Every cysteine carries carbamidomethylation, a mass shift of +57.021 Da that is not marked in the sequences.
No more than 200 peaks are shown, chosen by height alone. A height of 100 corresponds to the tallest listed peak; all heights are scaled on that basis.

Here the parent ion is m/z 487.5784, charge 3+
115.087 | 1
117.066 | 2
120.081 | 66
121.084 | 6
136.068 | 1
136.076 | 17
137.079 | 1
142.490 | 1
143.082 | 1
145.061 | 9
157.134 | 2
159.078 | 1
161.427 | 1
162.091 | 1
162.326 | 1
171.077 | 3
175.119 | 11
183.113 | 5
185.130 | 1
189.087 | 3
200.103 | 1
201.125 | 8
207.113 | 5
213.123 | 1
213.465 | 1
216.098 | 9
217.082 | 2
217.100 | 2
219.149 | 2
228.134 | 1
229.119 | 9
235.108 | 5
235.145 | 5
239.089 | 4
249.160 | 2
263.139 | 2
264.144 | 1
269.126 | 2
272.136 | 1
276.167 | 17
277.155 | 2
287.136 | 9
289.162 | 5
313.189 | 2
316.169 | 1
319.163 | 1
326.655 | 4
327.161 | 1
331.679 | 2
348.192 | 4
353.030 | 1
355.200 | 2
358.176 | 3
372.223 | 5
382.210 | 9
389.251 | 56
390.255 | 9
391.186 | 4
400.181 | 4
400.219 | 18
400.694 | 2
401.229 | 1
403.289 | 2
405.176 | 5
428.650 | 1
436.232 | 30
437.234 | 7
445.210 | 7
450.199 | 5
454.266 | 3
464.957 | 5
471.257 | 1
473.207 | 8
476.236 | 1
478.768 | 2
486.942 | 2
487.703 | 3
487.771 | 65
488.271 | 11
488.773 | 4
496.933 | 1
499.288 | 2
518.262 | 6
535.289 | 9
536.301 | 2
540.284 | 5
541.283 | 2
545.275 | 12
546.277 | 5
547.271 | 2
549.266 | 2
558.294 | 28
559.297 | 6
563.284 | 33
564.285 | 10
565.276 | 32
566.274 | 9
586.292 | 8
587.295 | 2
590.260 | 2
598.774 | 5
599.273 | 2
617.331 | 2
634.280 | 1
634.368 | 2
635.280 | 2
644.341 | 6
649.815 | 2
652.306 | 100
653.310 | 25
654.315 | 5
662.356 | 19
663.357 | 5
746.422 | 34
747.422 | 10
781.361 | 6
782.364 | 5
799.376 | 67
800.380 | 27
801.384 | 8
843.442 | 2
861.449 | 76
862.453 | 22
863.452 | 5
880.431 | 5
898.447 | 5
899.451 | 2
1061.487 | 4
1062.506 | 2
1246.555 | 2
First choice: SGAALYVFSEFNR
Confidence in the match: high
Other contenders: n/a
Modifications: none
Formula: C67H97N17O20
Monoisotopic mass: 1459.7096 Da
Precursor error: +2.6 ppm
Intensity explained: 56%
Protein's organism: Homo sapiens
Fragment ions:
  175.12 y1
  289.16 y2
  436.23 y3
  565.28 y4
  652.31 y5
  326.66 y5 2+
  799.38 y6
  898.45 y7
  145.06 b2
  216.10 b3
  287.14 b4
  400.22 b5
  563.28 b6
  662.36 b7
  272.14 y2-NH3
  547.27 y4-H2O
  635.28 y5-NH3
  781.36 y6-H2O
  391.19 y6-H2O 2+
  880.43 y7-H2O
  269.13 b4-H2O
  382.21 b5-H2O
  545.28 b6-H2O
  644.34 b7-H2O
  117.07 a2
  372.22 a5
  535.29 a6
  115.09 internal AA-CO
  143.08 internal AA
  157.13 internal AL-CO
  185.13 internal AL
  189.09 internal SE-CO
  200.10 internal GAA
  207.11 internal FS-CO
  217.08 internal SE
  217.10 internal FS-H2O
  235.11 internal FS
  235.15 internal YV-CO
  249.16 internal LY-CO
  263.14 internal YV
  277.16 internal LY
  313.19 internal GAAL
  348.19 internal ALY
  120.08 imm. F
  136.08 imm. Y
  121.08 imm. F isotope
  137.08 imm. Y isotope
  437.23 y3 isotope
  546.28 b6-H2O isotope
  564.29 b6 isotope
  566.27 y4 isotope
  653.31 y5 isotope
  654.32 y5 2nd isotope
  663.36 b7 isotope
  782.36 y6-H2O isotope
  800.38 y6 isotope
  801.38 y6 2nd isotope
  899.45 y7 isotope

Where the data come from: This sample is of Homo sapiens origin. Fragmentation by HCD.